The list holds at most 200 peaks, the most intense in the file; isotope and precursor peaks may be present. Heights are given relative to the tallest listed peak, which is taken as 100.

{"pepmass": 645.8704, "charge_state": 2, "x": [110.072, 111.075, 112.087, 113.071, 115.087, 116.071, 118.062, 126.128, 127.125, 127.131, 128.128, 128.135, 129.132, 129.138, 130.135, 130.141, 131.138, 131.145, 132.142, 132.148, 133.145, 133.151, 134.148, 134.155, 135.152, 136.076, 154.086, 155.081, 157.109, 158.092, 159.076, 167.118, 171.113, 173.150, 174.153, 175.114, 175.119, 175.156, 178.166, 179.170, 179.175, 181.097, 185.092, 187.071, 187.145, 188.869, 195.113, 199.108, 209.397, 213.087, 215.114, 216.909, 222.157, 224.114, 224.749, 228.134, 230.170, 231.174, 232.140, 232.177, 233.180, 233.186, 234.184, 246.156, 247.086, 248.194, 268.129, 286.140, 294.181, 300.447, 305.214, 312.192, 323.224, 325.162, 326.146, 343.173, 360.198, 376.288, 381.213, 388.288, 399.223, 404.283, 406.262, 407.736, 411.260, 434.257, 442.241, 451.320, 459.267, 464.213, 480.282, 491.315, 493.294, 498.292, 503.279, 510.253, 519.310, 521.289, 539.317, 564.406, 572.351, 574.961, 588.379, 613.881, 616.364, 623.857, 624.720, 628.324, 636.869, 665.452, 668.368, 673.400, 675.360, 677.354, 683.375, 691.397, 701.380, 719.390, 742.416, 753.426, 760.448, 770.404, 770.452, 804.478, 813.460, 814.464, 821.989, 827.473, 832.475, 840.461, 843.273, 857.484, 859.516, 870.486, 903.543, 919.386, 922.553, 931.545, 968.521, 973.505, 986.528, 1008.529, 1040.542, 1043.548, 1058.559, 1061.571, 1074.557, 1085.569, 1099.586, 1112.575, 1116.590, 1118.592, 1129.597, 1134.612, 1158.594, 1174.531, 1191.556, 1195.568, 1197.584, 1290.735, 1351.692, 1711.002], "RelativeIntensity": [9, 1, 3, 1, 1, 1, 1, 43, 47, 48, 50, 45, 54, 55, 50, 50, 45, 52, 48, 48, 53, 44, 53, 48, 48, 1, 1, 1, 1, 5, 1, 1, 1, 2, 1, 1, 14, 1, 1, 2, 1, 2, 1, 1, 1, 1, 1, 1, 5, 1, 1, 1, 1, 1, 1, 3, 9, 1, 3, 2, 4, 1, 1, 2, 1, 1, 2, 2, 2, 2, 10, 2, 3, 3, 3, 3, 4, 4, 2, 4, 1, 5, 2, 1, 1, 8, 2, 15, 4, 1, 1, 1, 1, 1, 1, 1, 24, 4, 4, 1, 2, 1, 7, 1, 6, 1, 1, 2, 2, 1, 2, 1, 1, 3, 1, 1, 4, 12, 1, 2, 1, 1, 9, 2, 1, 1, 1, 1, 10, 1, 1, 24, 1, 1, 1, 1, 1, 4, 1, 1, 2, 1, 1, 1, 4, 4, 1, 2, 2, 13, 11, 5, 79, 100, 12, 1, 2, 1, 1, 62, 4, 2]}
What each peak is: 175.119 -> y1, 232.140 -> y2, 360.198 -> y3, 459.267 -> y4, 572.351 -> y5, 673.400 -> y6, 770.452 -> y7, 857.484 -> y8, 434.257 -> b1, 521.289 -> b2, 719.390 -> b4, 832.475 -> b5, 931.545 -> b6, 157.109 -> y1-H2O, 158.092 -> y1-NH3, 215.114 -> y2-NH3, 343.173 -> y3-NH3, 442.241 -> y4-NH3, 753.426 -> y7-NH3, 840.461 -> y8-NH3, 503.279 -> b2-H2O, 701.380 -> b4-H2O, 814.464 -> b5-H2O, 1099.586 -> b8-NH3, 406.262 -> a1, 493.294 -> a2, 691.397 -> a4, 804.478 -> a5, 903.543 -> a6, 636.869 -> precursor-H2O++, 1290.735 -> precursor, 268.129 -> int(SPT-H2O), 286.140 -> int(SPT), 294.181 -> int(PTI-H2O), 312.192 -> int(PTI), 399.223 -> int(SPTI), 411.260 -> int(PTIV), 539.317 -> int(PTIVQ), 112.087 -> imm(R-NH3), 305.214 -> whole tag, 126.128 -> reporter, 127.125 -> reporter, 127.131 -> reporter, 128.128 -> reporter, 128.135 -> reporter, 129.132 -> reporter, 129.138 -> reporter, 130.135 -> reporter, 130.141 -> reporter, 131.138 -> reporter, 131.145 -> reporter, 132.142 -> reporter, 132.148 -> reporter, 133.145 -> reporter, 133.151 -> reporter, 134.148 -> reporter, 134.155 -> reporter, 135.152 -> reporter
Sequence: [+304.2071]-ESPTIVQGR
Chance of being right: 0.99
Formula: C49[13C]7H96N14[15N]2O18; Matched intensity: 73%

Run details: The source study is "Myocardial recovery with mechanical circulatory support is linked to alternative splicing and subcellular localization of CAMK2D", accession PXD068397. Organism(s): Homo sapiens. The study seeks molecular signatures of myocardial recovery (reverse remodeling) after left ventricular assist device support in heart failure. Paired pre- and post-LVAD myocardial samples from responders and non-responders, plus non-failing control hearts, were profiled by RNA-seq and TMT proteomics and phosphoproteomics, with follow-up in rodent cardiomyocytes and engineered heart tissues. Enzyme used for proteolysis: trypsin. Note that the instrument was Q Exactive HF-X. Fragment m/z values are singly charged equivalents where a charge could be assigned, and as recorded otherwise.